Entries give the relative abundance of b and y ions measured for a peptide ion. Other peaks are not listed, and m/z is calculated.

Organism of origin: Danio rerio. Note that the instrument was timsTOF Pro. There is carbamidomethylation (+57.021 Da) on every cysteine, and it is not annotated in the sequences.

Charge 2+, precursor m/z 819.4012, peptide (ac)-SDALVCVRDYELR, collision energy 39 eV
245.077	577	b2+
288.203	384	y2+
316.114	624	b3+
429.198	403	b4+
528.266	269	b5+
580.309	999	y4+
695.336	557	y5+
787.365	365	b7+
851.437	96	y6+
943.467	86	b8+
1058.494	442	b9+
1350.599	86	b11+

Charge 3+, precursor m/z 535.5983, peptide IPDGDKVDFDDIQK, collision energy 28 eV
275.171	482	y2+
388.255	999	y3+
503.282	255	y4+
551.756	241	b10++
554.288	344	y9++
609.270	655	b11++
611.801	303	y10++
618.309	593	y5+
626.314	510	b6+
640.312	303	y11++
697.825	62	y12++
725.383	131	b7+
729.841	420	b13++
746.352	496	y13++
765.378	248	y6+
840.410	269	b8+
880.405	145	y7+
979.473	289	y8+
987.478	276	b9+
1107.568	214	y9+

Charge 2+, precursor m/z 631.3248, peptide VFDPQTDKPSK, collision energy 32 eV
234.145	111	y2+
247.144	207	b2+
331.198	621	y3+
362.171	394	b3+
459.224	44	b4+
459.293	697	y4+
574.320	247	y5+
587.282	183	b5+
675.367	999	y6+
688.330	139	b6+
803.357	151	b7+
803.426	151	y7+
900.479	601	y8+
931.452	44	b8+
1015.505	195	y9+
1162.574	44	y10+

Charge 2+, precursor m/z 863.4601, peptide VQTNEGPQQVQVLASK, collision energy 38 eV
228.134	372	b2+
234.145	715	y2+
305.182	999	y3+
329.182	362	b3+
418.266	401	y4+
443.225	588	b4+
517.334	490	y5+
572.267	666	b5+
629.289	225	b6+
645.393	382	y6+
726.342	215	b7+
744.461	118	y7+
854.400	304	b8+
1283.695	88	y12+

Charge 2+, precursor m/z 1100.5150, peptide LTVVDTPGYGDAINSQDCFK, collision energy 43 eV
294.181	373	y2+
314.207	527	b3+
413.276	406	b4+
454.212	329	y3+
528.303	878	b5+
569.239	252	y4+
629.350	999	b6+
697.297	209	y5+
726.403	351	b7+
783.425	230	b8+
784.329	483	y6+
898.372	384	y7+
946.488	505	b9+
1003.509	99	b10+
1011.456	263	y8+
1082.494	110	y9+
1118.536	450	b11+
1254.542	220	y11+
1302.658	285	b13+
1571.679	209	y14+

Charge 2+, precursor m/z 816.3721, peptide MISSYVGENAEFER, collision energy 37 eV
245.132	350	b2+
304.162	558	y2+
332.164	272	b3+
419.196	337	b4+
451.230	311	y3+
580.273	246	y4+
582.259	311	b5+
651.310	558	y5+
681.328	493	b6+
738.349	285	b7+
765.353	143	y6+
894.395	675	y7+
951.417	999	y8+
1050.485	791	y9+
1052.472	130	b10+
1181.514	130	b11+
1213.548	311	y10+
1300.580	260	y11+
1387.612	130	y12+

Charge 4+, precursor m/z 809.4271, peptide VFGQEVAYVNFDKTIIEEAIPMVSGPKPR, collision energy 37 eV
247.144	799	b2+
249.163	541	y4++
272.172	400	y2+
277.674	458	y5++
304.166	691	b3+
321.190	350	y6++
370.724	175	y7++
400.267	241	y3+
432.224	541	b4+
436.245	391	y8++
484.771	741	y9++
497.319	475	y4+
541.313	308	y10++
554.341	791	y5+
561.267	341	b5+
576.832	266	y11++
641.353	166	y12++
641.373	333	y6+
660.335	416	b6+
705.874	425	y13++
731.372	92	b7+
740.441	383	y7+
749.372	291	b13++
762.416	216	y14++
799.896	999	b14++
818.958	308	y15++
856.438	300	b15++
869.482	166	y16++
871.482	375	y8+
894.436	300	b8+
912.980	458	b16++
933.529	291	y17++
968.535	108	y9+
977.501	233	b17++
991.043	125	y18++
993.504	300	b9+
1064.577	341	y19++
1077.541	75	b19++
1081.619	275	y10+
1121.599	258	y20++
1252.665	150	y22++
1254.615	366	b11+
1281.698	75	y12+
1288.183	566	y23++
1297.664	75	b23++
1410.741	166	y13+

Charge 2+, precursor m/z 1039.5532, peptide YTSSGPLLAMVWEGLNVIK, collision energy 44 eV
260.197	626	y2+
265.118	593	b2+
359.265	252	y3+
439.182	230	b4+
473.308	856	y4+
496.204	834	b5+
586.392	318	y5+
593.257	582	b6+
643.414	604	y6+
706.341	790	b7+
772.456	648	y7+
819.425	999	b8+
890.462	472	b9+
958.536	461	y8+
1021.502	889	b10+
1057.604	692	y9+
1120.571	768	b11+
1188.645	758	y10+
1259.682	659	y11+
1306.650	296	b12+
1372.766	340	y12+
1582.903	230	y14+
1639.924	110	y15+

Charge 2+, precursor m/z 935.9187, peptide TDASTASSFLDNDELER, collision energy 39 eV
288.119	508	b3+
304.162	666	y2+
375.151	456	b4+
417.246	473	y3+
476.199	683	b5+
546.288	508	y4+
547.236	683	b6+
634.268	228	b7+
661.315	648	y5+
721.300	841	b8+
775.358	841	y6+
868.368	999	b9+
890.385	386	y7+
981.452	614	b10+
1003.469	946	y8+
1096.479	210	b11+
1150.537	158	y9+
1237.570	508	y10+
1324.602	210	y11+
1395.639	736	y12+

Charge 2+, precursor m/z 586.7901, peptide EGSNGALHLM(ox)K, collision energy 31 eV
274.103	212	b3+
294.148	545	y2+
388.146	409	b4+
407.232	590	y3+
445.168	741	b5+
516.205	363	b6+
544.291	379	y4+
657.375	348	y5+
728.412	651	y6+
766.348	348	b8+
785.434	651	y7+
879.432	136	b9+
899.477	999	y8+
986.509	151	y9+
1026.467	666	b10+
1043.530	923	y10+

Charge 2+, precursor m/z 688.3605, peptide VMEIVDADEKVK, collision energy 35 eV
231.116	368	b2+
246.181	95	y2+
360.159	999	b3+
374.276	599	y3+
473.243	231	b4+
503.319	579	y4+
572.311	662	b5+
618.346	337	y5+
689.383	704	y6+
758.375	305	b7+
804.410	337	y7+
903.478	210	y8+
1016.562	95	y9+
1145.605	579	y10+
1276.645	347	y11+

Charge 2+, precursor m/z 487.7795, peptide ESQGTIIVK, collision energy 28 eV
246.181	264	y2+
345.140	240	b3+
359.265	283	y3+
472.349	327	y4+
573.397	221	y5+
630.419	999	y6+
758.477	173	y7+
845.509	216	y8+

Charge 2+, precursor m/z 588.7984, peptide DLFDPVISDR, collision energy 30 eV
377.178	777	y3+
490.262	444	y4+
491.214	621	b4+
588.266	644	b5+
589.330	755	y5+
686.383	999	y6+
800.419	511	b7+
801.410	200	y7+
948.479	511	y8+

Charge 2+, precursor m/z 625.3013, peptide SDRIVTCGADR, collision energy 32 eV
290.146	343	y2+
359.167	424	b3+
418.204	272	y4+
472.251	424	b4+
571.320	383	b5+
578.235	242	y5+
672.367	262	b6+
679.283	444	y6+
778.351	999	y7+
891.435	91	y8+
1075.484	91	b10+